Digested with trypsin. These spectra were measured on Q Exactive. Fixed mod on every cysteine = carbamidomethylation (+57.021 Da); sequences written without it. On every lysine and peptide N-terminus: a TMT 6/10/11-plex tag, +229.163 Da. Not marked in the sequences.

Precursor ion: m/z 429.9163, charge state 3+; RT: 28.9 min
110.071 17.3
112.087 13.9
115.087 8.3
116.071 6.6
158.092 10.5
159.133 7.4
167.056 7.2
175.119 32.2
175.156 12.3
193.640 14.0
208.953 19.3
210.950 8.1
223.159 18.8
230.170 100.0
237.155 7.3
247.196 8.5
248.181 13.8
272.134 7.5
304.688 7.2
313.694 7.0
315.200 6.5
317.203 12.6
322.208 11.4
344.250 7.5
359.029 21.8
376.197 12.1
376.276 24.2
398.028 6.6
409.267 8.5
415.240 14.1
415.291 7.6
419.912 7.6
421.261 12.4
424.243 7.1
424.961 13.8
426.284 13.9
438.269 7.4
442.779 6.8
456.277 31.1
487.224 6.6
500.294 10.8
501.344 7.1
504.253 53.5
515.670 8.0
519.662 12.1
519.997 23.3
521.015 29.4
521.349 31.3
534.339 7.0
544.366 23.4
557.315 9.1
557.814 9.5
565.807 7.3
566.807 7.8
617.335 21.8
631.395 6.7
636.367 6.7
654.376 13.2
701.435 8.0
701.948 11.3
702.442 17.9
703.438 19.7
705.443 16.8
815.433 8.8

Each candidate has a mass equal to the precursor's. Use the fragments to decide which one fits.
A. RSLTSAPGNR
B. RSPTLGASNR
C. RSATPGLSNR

B (RSPTLGASNR).

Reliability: 99%
Labelled peaks: imm(R-NH3) (112.087); y1-NH3 (158.092); y1 (175.119); b1 2+ (193.640); cleaved tag (230.170); b2 2+ (237.155); y2-NH3 (272.134); y3 (376.197); b6 2+ (421.261); prec-NH3 3+ (424.243); b2-NH3 (456.277); y5-NH3 (487.224); b8 2+ (500.294); y5 (504.253); b9 2+ (557.315); b9 2+ isotope (557.814); y6 (617.335); b4-NH3 (654.376); y8 (815.433)